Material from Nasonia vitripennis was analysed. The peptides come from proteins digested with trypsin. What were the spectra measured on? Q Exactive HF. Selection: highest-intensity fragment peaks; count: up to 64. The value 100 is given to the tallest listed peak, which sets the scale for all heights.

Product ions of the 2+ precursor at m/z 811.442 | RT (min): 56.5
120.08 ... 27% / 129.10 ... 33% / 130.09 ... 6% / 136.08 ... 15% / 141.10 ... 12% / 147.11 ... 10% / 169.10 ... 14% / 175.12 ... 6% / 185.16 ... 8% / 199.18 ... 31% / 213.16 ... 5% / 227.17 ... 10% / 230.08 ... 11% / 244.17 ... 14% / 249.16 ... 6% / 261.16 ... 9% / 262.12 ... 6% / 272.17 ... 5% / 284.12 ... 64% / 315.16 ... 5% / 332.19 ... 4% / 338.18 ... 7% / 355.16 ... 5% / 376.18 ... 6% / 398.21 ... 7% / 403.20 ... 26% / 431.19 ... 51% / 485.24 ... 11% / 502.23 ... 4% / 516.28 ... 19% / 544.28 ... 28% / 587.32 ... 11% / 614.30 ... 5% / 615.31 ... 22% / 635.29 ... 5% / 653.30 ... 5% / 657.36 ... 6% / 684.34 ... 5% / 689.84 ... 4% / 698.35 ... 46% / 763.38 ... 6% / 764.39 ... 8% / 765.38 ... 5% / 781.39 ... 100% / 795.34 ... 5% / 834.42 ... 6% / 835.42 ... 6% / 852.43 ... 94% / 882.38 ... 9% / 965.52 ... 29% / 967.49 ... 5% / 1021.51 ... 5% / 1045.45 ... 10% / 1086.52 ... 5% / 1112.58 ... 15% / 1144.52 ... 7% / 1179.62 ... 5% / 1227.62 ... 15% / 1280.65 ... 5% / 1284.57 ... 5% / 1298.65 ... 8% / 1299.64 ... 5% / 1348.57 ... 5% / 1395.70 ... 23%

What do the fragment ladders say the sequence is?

With a charge of 2+, the precursor at m/z 811.442 amounts to 1620.869 Da as a neutral molecule.

y series | from C-terminus | start H2O + H+ (19.018):
y1 147.11: +128.09 = K
y2 261.16: +114.05 = N
y3 398.21: +137.05 = H
y4 485.24: +87.03 = S
y6 684.34: +199.10 = possibly A + Q (order not shown)
y7 781.39: +97.05 = P
y8 852.43: +71.04 = A
y9 965.52: +113.09 = L/I
y10 1112.58: +147.06 = F
y11 1227.62: +115.04 = D
y12 1298.65: +71.03 = A
y13 1395.70: +97.05 = P
Subtract the last y ion from the whole peptide (MH+): 226.18 = a mass that would fit L/I + L/I

b series | from N-terminus | start H+ (1.007):
b2 227.17: +226.16 = a mass that would fit L/I + L/I
b? 657.36: +430.19 = an open gap

These steps get as far as [226.16]PADFLAP[199.10]SHNK, leaving the gaps open. I and L are not distinguished.

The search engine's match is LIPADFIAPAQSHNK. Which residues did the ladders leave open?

- LI: calculated 226.168, observed 226.16
- AQ: calculated 199.096, observed 199.10
Calculated mass 1620.862 Da; observed 1620.869 Da.

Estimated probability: 0.99
Matched peaks: 147.11: y1, 261.16: y2, 398.21: y3, 485.24: y4, 684.34: y6, 781.39: y7, 852.43: y8, 965.52: y9, 1112.58: y10, 1227.62: y11, 614.30: y11++, 1298.65: y12, 1395.70: y13, 698.35: y13++, 227.17: b2, 657.36: b6, 129.10: y1-H2O, 130.09: y1-NH3, 763.38: y7-H2O, 834.42: y8-H2O, 689.84: y13-NH3++, 199.18: a2, 141.10: internal-PA-CO, 169.10: internal-PA, 284.12: internal-PAD, 376.18: internal-DFI, 431.19: internal-PADF, 544.28: internal-PADFI, 615.31: internal-PADFIA, 635.29: internal-PAQSHN, 120.08: imm F